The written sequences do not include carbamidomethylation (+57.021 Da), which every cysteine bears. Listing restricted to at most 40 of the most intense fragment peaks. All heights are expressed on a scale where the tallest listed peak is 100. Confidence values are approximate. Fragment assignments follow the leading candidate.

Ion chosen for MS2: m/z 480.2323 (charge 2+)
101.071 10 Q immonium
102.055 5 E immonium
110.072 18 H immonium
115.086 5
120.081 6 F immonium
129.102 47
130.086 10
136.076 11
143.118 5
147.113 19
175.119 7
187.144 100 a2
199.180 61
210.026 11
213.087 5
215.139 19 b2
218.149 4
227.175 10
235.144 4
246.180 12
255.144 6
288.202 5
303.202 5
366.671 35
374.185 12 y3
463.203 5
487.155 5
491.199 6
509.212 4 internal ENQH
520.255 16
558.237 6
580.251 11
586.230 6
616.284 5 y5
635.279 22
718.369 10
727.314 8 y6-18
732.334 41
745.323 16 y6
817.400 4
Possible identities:
- TLENQHAF (0.60)
Neutral mass: 958.450 Da

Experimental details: Species: Mus musculus. Recorded for this sample: genotype: wild type; material: kidney; extract: integral membrane fraction (carbonate-extracted); time: adult. Enzymatic digestion was performed using trypsin.